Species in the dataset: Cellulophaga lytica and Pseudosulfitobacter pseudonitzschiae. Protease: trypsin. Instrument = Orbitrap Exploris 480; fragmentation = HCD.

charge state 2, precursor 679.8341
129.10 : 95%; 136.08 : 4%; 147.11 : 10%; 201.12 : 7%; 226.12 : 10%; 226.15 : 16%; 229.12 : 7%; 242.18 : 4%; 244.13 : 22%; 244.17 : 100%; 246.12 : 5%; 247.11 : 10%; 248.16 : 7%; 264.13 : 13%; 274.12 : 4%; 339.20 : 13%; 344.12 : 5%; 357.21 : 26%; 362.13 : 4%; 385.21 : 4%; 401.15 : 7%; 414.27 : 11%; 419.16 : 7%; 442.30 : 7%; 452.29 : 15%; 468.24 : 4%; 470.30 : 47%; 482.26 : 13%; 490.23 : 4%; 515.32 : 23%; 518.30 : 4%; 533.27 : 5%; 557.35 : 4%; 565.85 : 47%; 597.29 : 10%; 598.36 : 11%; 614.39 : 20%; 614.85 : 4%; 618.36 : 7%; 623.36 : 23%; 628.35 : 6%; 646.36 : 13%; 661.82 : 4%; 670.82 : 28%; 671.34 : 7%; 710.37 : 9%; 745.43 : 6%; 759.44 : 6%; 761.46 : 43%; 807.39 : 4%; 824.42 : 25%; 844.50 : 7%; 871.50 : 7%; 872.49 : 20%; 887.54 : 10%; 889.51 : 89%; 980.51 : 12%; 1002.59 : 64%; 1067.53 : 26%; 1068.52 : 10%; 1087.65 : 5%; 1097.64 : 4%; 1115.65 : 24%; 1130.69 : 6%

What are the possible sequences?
{"QYSGVNLDSFTK": "very high"}

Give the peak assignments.
147.11 [y1 +K] | 248.16 [y2 +T] | 482.26 [y4 +SF] | 597.29 [y5 +D] | 710.37 [y6 +L] | 824.42 [y7 +N] | 980.51 [y9 +GV] | 1067.53 [y10 +S] | 129.10 [y1-H2O] | 807.39 [y7-NH3] | 274.12 [b2-H2O] | 362.13 [b3-NH3] | 419.16 [b4-NH3] | 264.13 [a2] | 136.08 [Imm-Y]
Probable second peptide in the scan: LDKIQFVTGLPK [z=2] - 229.12 [b2] | 244.17 [y2] | 357.21 [b3] | 414.27 [y4] | 470.30 [b4] | 515.32 [y5] | 614.39 [y6] | 745.43 [b6] | 761.46 [y7] | 844.50 [b7] | 889.51 [y8] | 1115.65 [b10] | 1130.69 [y10]